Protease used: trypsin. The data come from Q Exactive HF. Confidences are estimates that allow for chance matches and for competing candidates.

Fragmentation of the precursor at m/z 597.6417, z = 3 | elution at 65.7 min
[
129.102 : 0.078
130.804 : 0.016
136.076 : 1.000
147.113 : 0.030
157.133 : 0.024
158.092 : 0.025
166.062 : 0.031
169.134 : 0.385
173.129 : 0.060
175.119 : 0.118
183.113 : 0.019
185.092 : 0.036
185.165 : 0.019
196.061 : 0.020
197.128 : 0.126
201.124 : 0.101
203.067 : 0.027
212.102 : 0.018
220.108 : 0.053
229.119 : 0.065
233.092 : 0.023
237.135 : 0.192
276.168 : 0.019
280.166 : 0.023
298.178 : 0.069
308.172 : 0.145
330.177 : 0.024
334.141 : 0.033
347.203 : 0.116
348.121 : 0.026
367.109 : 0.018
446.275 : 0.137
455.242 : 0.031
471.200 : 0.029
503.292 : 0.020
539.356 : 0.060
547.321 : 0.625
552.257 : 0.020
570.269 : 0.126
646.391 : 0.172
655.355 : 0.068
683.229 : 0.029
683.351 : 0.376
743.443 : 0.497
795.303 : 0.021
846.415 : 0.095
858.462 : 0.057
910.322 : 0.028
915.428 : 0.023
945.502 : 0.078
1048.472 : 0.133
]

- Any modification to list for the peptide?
  No modifications to list.

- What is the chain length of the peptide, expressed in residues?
  It has 16 residues.

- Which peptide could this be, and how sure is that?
  VHAFDLYSDPVTVATR (0.99)

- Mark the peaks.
  Imm-Y = 136.076; y5 = 547.321; y7 = 743.443; int(PV-CO) = 169.134; b6 = 683.351; b2 = 237.135; y6 = 646.391; b3 = 308.172; y4 = 446.275; b9 = 1048.472; int(PV) = 197.128; b5 = 570.269; y1 = 175.119; y3 = 347.203; int(VT) = 201.124; b7 = 846.415; y9 = 945.502; int(PVT) = 298.178; a6 = 655.355; int(DL) = 229.119; int(VT-CO) = 173.129; y8 = 858.462; int(AFD) = 334.141; b4 = 455.242; int(HAFD) = 471.200; int(SD) = 203.067; y1-NH3 = 158.092; y3-NH3 = 330.177; b8-H2O = 915.428; int(PVT-H2O) = 280.166; b5-H2O = 552.257; int(VT-H2O) = 183.113; y2 = 276.168

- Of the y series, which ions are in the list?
  y1, y2, y3, y4, y5, y6, y7, y8 and y9.